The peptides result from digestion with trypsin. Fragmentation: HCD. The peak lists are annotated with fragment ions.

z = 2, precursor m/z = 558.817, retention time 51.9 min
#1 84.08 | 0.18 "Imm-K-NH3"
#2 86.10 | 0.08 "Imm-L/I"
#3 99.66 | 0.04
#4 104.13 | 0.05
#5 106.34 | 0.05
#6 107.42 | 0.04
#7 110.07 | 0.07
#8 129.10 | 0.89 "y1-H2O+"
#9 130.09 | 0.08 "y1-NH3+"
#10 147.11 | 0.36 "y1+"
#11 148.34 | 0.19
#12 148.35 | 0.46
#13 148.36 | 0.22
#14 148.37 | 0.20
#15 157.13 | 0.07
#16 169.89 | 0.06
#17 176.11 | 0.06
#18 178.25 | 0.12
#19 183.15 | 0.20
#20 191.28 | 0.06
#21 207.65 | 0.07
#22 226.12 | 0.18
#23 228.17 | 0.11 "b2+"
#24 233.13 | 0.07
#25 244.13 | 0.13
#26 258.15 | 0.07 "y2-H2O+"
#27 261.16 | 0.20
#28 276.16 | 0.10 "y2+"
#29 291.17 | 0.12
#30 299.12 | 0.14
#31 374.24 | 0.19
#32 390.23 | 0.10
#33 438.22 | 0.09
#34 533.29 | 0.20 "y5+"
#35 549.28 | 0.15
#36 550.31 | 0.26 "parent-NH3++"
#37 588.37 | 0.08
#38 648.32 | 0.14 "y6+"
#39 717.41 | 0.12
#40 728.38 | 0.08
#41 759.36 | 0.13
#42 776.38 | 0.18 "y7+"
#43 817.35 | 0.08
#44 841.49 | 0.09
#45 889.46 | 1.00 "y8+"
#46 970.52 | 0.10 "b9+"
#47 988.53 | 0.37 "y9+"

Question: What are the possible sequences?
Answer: KVLQDSGLEK, probability 99%

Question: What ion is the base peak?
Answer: It is y8+ at m/z 889.46: the last 8 residues (LQDSGLEK), charge 1+.

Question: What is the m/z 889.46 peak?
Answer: The annotation at m/z 889.46 is y8+, which stands for the last 8 residues (LQDSGLEK), charge 1+.

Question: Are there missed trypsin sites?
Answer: Yes, 1: after K1.